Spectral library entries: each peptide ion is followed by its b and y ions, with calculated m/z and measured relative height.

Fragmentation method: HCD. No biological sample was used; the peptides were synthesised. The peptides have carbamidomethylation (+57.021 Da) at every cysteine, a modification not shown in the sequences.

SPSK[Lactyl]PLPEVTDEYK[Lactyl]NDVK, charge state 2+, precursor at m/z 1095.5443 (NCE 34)
147.113,"14" y1
185.092,"38" b2
246.181,"13" y2
272.124,"8" b3
472.240,"53" b4
475.251,"13" y4
569.293,"13" b5
675.367,"17" y5
682.377,"14" b6
754.859,"17" y12²⁺
838.430,"27" y6
967.473,"22" y7
1082.500,"16" y8
1183.548,"31" y9
1282.616,"20" y10
1411.659,"6" y11
1508.712,"100" y12
1621.796,"6" y13
1718.848,"64" y14

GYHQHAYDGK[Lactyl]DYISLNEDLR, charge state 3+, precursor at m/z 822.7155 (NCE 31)
175.119,"39" y1
288.203,"25" y2
358.151,"6" b3
486.210,"5" b4
486.702,"3" b8²⁺
515.212,"1" b9²⁺
532.273,"8" y4
623.268,"16" b5
646.315,"17" y5
672.784,"99" b11²⁺
694.306,"2" b6
754.315,"29" b12²⁺
759.400,"10" y6
846.432,"100" y7
959.516,"45" y8
972.396,"6" b8
990.969,"1" y16²⁺
1029.417,"10" b9
1032.458,"1" b17²⁺
1122.579,"8" y9
1237.606,"17" y10
1437.722,"4" y11

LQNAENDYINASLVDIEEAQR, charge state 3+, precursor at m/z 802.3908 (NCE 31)
175.119,"40" y1
242.150,"43" b2
252.132,"5" y4²⁺
303.178,"9" y2
356.193,"9" b3
373.196,"6" y6²⁺
427.230,"16" b4
480.243,"2" y8²⁺
503.257,"25" y4
556.273,"12" b5
632.300,"36" y5
670.315,"9" b6
745.384,"38" y6
785.342,"35" b7
860.411,"100" y7
868.429,"6" y15²⁺
948.406,"15" b8
959.479,"62" y8
1025.490,"1" y18²⁺
1061.490,"16" b9
1072.563,"27" y9
1146.541,"1" y20²⁺
1159.595,"20" y10
1230.632,"2" y11
1246.570,"5" b11
1333.602,"1" b12
1344.675,"11" y12
1446.686,"1" b13
1457.759,"1" y13
1849.893,"2" y16

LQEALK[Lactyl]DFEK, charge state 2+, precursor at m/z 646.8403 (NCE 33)
147.113,"35" y1
242.150,"65" b2
276.155,"11" y2
371.193,"15" b3
423.224,"33" y3
426.229,"3" y6²⁺
442.230,"7" b4
538.251,"38" y4
738.367,"51" y5
851.451,"37" y6
922.488,"48" y7
1051.531,"100" y8
1146.568,"3" b9
1179.589,"19" y9

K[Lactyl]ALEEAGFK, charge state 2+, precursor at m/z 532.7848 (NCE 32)
147.113,"21" y1
272.160,"54" b2
294.181,"8" y2
322.169,"1" b5²⁺
351.203,"15" y3
385.245,"25" b3
397.208,"1" y7²⁺
422.240,"21" y4
514.287,"6" b4
551.282,"20" y5
643.330,"4" b5
680.325,"35" y6
714.367,"1" b6
771.388,"1" b7
793.409,"100" y7
864.446,"52" y8
918.457,"1" b8

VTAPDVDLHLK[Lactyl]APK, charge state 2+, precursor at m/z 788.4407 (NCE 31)
147.113,"100" y1
201.123,"50" b2
244.166,"37" y2
272.160,"32" b3
484.240,"3" b5
515.319,"20" y4
531.285,"26" b10²⁺
546.824,"3" y9²⁺
583.309,"6" b6
628.403,"15" y5
652.864,"75" y11²⁺
688.383,"19" y12²⁺
738.906,"1" y13²⁺
765.462,"14" y6
811.420,"1" b8
878.546,"4" y7
993.573,"10" y8
1061.563,"17" b10
1092.641,"2" y9
1207.668,"5" y10
1261.679,"2" b11
1304.721,"27" y11
1332.716,"1" b12
1375.758,"7" y12